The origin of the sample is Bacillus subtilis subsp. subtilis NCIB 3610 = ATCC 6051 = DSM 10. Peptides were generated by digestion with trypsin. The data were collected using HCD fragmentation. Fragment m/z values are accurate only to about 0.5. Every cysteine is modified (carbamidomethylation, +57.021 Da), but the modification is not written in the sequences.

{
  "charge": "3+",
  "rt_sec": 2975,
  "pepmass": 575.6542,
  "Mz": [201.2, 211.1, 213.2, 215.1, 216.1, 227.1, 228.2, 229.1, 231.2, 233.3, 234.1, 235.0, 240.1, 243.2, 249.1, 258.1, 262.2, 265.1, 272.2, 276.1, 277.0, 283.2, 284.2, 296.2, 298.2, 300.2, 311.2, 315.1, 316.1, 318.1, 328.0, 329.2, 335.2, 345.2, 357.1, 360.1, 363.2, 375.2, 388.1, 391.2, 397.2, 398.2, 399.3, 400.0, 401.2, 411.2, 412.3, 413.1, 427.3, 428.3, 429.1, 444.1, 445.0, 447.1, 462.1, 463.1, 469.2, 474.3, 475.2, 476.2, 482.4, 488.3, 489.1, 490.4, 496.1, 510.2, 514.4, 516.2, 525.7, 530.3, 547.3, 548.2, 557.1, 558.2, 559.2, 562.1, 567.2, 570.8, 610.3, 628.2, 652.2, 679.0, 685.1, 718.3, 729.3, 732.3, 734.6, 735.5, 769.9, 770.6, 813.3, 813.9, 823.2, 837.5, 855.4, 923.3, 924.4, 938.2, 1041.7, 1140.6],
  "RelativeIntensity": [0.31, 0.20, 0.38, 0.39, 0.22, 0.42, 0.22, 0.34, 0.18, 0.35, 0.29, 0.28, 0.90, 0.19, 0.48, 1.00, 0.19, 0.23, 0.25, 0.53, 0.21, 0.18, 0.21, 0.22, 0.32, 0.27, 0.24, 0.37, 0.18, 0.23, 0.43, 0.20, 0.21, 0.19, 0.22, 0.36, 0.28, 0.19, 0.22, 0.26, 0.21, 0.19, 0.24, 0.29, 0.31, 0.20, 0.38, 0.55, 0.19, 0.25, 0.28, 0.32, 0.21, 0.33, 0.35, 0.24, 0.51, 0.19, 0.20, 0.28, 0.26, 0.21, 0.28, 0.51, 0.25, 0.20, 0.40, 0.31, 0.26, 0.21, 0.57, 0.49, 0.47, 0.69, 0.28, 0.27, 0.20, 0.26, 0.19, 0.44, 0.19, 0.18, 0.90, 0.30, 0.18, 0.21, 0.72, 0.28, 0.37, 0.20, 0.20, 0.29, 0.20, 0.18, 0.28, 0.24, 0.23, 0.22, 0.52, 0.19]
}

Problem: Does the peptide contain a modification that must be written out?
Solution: Nope.

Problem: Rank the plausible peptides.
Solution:
1. VSAVLDVSVHTLLDEK (firm, 99%)

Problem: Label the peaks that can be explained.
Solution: b3 = 258.1 | y2 = 276.1 | b4 = 357.1 | y3 = 391.2 | y10++ = 570.8 | y11++ = 628.2 | y12++ = 685.1 | y6 = 718.3 | y13++ = 734.6 | y14++ = 769.9 | y7 = 855.4 | y9 = 1041.7 | y10 = 1140.6